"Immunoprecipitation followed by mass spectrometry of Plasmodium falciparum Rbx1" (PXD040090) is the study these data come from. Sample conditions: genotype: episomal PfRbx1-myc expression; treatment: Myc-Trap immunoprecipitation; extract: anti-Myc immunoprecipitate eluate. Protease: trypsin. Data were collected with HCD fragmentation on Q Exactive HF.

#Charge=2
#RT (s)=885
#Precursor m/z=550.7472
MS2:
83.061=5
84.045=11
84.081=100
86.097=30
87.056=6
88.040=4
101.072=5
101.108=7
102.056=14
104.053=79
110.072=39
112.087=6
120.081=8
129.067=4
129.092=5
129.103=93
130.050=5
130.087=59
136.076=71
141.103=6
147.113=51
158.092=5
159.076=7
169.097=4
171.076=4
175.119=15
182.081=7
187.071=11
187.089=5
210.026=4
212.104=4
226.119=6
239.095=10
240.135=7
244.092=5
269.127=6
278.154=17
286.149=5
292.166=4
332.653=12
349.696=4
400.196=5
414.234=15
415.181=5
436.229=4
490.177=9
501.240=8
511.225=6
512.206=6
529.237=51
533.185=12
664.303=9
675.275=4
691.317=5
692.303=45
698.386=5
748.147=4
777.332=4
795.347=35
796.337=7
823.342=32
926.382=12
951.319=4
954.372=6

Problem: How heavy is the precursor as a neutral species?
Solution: The value is 1099.480 Da, the product of (m/z − 1.00728) and 2.

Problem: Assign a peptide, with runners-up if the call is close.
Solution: ERNEYMMK (0.99)

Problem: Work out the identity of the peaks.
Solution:
84.045,immonium E-H2O
84.081,immonium K-NH3
87.056,immonium N
101.108,immonium K
102.056,a1
104.053,immonium M
112.087,immonium R-NH3
129.103,y1-H2O
130.087,y1-NH3
136.076,immonium Y
147.113,y1
244.092,int. NE
269.127,b2-NH3
278.154,y2
286.149,b2
400.196,b3
501.240,a4
511.225,b4-H2O
512.206,b4-NH3
529.237,b4
664.303,a5
675.275,b5-NH3
692.303,b5
795.347,a6
823.342,b6
926.382,a7
954.372,b7

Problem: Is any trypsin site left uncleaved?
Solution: 1 found, after R2.